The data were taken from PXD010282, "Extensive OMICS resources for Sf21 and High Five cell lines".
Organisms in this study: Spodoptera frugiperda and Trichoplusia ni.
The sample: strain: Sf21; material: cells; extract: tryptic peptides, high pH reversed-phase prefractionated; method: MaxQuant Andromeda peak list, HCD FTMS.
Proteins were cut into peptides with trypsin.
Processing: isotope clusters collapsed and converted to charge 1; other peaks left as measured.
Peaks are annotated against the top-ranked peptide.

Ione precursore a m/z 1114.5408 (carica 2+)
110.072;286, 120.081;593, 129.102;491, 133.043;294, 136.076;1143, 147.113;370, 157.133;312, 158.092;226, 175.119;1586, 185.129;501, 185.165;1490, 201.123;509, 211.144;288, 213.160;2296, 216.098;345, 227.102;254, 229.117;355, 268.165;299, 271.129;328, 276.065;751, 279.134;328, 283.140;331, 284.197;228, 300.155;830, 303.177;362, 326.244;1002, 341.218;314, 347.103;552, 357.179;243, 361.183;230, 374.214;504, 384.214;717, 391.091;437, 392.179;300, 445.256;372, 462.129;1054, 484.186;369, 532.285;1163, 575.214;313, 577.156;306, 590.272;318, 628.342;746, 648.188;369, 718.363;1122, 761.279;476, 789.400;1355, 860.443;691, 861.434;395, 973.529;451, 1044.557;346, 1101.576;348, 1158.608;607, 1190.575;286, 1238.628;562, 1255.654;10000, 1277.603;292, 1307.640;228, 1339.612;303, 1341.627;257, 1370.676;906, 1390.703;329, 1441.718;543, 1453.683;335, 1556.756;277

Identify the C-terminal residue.
Arginine (R).

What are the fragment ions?
- y1, 175.119
- y2, 303.177
- y3, 374.214
- y4, 445.256
- y5, 532.285
- y6, 718.363
- y7, 789.400
- y8, 860.443
- y9, 973.529
- y10, 1044.557
- y11, 1101.576
- y12, 1158.608
- y13, 1255.654
- y14, 1370.676
- y15, 1441.718
- y16, 1556.756
- b2, 213.160
- b3, 326.244
- y1-17, 158.092
- y13-17, 1238.628
- a2, 185.165
- int LA-28, 157.133
- int LA, 185.129
- int DC(cam), 276.065
- int PGGA, 283.140
- int VLA, 284.197
- int LAD, 300.155
- int ADC(cam), 347.103
- int DC(cam)D, 391.091
- int ADC(cam)D, 462.129
- immonium C(cam), 133.043

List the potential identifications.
{"LVLADC(cam)DADPGGALAAWSAAQR": "99%"}

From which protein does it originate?
Uncharacterized protein LOC118278301 (LOC118278301, A0A9R0ERI9, Spodoptera frugiperda), residues 118 to 139; number of other genes with the same peptide: 1.

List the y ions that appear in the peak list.
y1, y2, y3, y4, y5, y6, y7, y8, y9, y10, y11, y12, y13, y14, y15 and y16.

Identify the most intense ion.
At m/z 1255.654: y13, corresponding to the last 13 residues (PGGALAAWSAAQR), charge 1+.

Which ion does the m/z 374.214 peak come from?
mz=374.214; ion=y3; description=the last 3 residues (AQR), charge 1+